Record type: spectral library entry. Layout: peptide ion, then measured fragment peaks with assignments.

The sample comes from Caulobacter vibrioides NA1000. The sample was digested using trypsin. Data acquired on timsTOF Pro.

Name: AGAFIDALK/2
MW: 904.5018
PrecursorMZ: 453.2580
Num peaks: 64
129.067 6 b2
233.169 5
260.193 3 y2
276.133 3 GAF internal
282.143 5
290.122 5
300.150 6
302.152 5
332.240 5
342.084 4
346.200 5
367.236 4
376.186 14 FID internal
385.240 4
389.175 8
390.210 2
391.155 5
407.206 4
410.241 4
419.231 4
420.227 4
428.217 3
428.247 6 y4-H2O
429.208 3
429.240 5 y4-NH3
446.262 50 y4
447.225 22 AFID internal
457.280 3
487.245 2
490.266 4
518.261 3
523.262 4
532.307 9
534.320 3
544.156 3
548.271 4
554.298 3
559.245 4
559.344 72 y5
560.326 7
560.575 3
564.319 4
565.271 6
566.593 3
575.295 4
577.313 6
578.330 3
581.022 5
585.327 4
625.383 3
628.302 5 b7-H2O
690.262 3
690.387 5
706.412 100 y6
759.354 3
762.433 3
776.303 3
776.330 3
777.457 10 y7
777.477 4
778.446 10
823.423 4
834.457 14
834.474 31 y8
Confidence in the match: 0.99

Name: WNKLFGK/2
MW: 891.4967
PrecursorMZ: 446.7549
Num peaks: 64
204.133 20 y2
210.170 10
214.093 14
241.158 10
244.108 11
257.165 13
284.147 11
307.207 11
321.190 24
328.154 11
338.209 15
343.192 13
351.205 63 y3
356.227 22 NKL internal
359.158 13
368.181 12
375.236 13
381.634 10
382.705 14
396.172 15
401.256 13
406.205 17
409.215 12
412.193 27 b3-NH3
424.246 37
424.748 42
429.234 19
438.240 10 precursor-NH3++
438.757 14
439.237 22
440.221 14
443.283 16
464.283 14 y4
465.293 28
474.271 11
476.266 14
476.290 11
503.232 12
503.293 13 NKLF internal
504.289 16
512.305 10
525.282 10 b4-NH3
556.272 13
558.276 17
564.974 16
574.365 14
575.341 10
592.384 63 y5
601.318 10
631.369 15
644.318 10
656.347 10
688.408 35
690.396 13
701.393 21
706.422 100 y6
718.410 15
718.450 17
730.375 10
735.399 10
745.369 11
766.378 10
782.395 14
806.427 13
Confidence in the match: 0.99